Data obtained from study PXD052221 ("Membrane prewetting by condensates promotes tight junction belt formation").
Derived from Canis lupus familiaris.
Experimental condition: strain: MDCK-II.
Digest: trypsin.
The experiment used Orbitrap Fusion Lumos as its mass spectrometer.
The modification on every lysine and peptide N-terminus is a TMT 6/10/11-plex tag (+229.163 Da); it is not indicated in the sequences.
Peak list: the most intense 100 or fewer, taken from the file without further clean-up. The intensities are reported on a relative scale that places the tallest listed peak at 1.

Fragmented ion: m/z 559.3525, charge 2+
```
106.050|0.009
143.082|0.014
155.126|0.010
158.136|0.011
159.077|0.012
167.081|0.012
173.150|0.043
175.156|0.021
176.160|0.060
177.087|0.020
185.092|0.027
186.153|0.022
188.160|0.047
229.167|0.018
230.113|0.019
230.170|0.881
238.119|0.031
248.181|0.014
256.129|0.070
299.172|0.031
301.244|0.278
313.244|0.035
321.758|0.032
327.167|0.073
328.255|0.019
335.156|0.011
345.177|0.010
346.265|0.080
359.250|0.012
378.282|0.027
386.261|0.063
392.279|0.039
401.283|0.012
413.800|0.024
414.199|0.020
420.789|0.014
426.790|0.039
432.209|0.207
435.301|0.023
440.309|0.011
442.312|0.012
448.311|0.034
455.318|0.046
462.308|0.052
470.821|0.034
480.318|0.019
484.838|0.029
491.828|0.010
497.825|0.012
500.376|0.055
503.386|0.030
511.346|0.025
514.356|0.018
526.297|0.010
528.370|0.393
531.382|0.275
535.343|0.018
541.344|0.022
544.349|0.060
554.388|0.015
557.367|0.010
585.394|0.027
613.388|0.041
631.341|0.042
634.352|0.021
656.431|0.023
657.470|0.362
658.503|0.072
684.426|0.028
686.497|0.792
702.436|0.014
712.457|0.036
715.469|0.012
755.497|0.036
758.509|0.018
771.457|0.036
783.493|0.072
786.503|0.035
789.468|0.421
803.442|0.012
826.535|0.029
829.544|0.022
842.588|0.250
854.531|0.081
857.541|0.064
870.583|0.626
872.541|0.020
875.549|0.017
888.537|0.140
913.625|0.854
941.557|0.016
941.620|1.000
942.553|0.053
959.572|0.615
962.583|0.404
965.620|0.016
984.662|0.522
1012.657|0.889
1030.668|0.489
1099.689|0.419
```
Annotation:
106.050,y1
159.077,y2-H2O
177.087,y2
230.113,y3-H2O
230.170,cleaved tag
238.119,int PSA-H2O
256.129,int PSA
301.244,a1
327.167,int PSAA
335.156,y4
414.199,y5-H2O
426.790,b4-H2O^2
432.209,y5
462.308,b5-H2O^2
497.825,b6-H2O^2
613.388,int KPSA
658.503,a2
686.497,b2
771.457,y6-H2O
789.468,y6
842.588,a4
870.583,b4
913.625,a5
941.620,b5
984.662,a6
1012.657,b6
Proposed sequence: VKPSAAS
Assignment confidence: 99%
Other candidates: none
Formula: C44[13C]8H90N10[15N]2O14 | Calculated mass: 1116.6909 Da | Share of listed intensity explained: 59% | Bond coverage: 6 of 6 | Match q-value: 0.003 | Taxon: Streptomyces avidinii | Order taken from the database: none